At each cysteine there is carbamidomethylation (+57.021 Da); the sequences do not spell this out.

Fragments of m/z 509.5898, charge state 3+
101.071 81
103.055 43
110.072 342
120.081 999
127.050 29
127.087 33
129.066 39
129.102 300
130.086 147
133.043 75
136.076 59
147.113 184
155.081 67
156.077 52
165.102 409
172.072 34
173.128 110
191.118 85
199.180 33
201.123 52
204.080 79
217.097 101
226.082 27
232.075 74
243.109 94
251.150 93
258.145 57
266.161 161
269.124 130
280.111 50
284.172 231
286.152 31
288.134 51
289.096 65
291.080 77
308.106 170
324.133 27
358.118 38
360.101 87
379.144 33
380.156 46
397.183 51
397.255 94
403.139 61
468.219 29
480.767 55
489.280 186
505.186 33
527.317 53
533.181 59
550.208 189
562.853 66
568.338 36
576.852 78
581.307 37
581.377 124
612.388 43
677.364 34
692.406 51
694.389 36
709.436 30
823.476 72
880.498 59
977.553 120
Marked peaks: 101.071 -> imm. Q, 110.072 -> imm. H, 120.081 -> imm. F, 127.087 -> PG-CO internal, 129.066 -> AG internal, 129.102 -> y1-H2O, 130.086 -> y1-NH3, 133.043 -> imm. C(cam), 147.113 -> y1, 155.081 -> PG internal, 172.072 -> GN internal, 204.080 -> CA-CO internal, 232.075 -> CA internal, 243.109 -> NQ internal, 251.150 -> LH internal, 266.161 -> y2-H2O, 269.124 -> GNP internal, 280.111 -> a2, 284.172 -> y2, 289.096 -> CAG internal, 308.106 -> b2, 379.144 -> b3, 397.183 -> PGNQ internal, 397.255 -> y3, 403.139 -> CAGN internal, 468.219 -> PGNQA internal, 480.767 -> y9-NH3^2+, 489.280 -> y9^2+, 533.181 -> b5-NH3, 550.208 -> b5, 581.307 -> PGNQAL internal, 581.377 -> y5, 692.406 -> y6-NH3, 709.436 -> y6, 823.476 -> y7, 880.498 -> y8, 977.553 -> y9
Call: FCAGNPGNQALLHK
Estimated confidence: secure
Modified residues: only the fixed ones
Calculated monoisotopic mass: 1525.7460 Da
Error: +1.0 ppm
Explained intensity: 72%
Bond coverage: 10 of 13
Protein: Inositol 1,4,5-trisphosphate-gated calcium channel ITPR3 (Itpr3, P70227)
Residues: 1235-1248
Species: Mus musculus
Measured neutral mass: 1525.748 Da

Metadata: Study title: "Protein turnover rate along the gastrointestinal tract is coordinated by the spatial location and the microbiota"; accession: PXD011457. This one is from Mus musculus. The sample: fraction: SAX fraction pH 11. Digestion was done with trypsin. Fragmentation was done with HCD.